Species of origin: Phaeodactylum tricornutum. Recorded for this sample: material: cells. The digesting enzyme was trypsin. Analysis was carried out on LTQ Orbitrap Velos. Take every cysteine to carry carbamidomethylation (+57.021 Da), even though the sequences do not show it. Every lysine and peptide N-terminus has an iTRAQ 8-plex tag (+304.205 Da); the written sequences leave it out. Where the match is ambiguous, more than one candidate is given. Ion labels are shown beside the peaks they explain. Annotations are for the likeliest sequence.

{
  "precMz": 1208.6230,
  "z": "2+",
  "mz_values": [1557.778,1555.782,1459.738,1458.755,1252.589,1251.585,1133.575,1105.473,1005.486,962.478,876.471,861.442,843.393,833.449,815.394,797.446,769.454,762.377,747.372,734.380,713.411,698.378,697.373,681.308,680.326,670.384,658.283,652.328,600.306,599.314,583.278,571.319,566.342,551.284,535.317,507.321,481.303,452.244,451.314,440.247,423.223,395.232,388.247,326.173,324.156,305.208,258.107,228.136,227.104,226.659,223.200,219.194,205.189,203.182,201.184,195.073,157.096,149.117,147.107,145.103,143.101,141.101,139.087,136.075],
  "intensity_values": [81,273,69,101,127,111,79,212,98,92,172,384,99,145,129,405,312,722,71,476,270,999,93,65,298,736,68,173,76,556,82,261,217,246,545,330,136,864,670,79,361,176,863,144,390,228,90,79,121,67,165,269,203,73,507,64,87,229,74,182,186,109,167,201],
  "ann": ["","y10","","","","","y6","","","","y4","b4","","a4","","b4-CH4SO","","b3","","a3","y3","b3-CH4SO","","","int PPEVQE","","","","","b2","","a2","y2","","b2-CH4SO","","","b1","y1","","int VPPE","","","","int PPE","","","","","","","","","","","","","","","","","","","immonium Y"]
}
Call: M[+15.9949]FYVPPEVQEYFDK
Probability: 99%
Modified residues: oxidation on M1; Precursor error: +1.3 ppm; Share of listed intensity explained: 52%; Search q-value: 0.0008; Protein match: transketolase (PHATRDRAFT_29260, B7G5R3); Protein positions: 286-299; Species: Phaeodactylum tricornutum; Measured neutral mass: 2415.231 Da; Order taken from the database: P5-V8, Q9-E10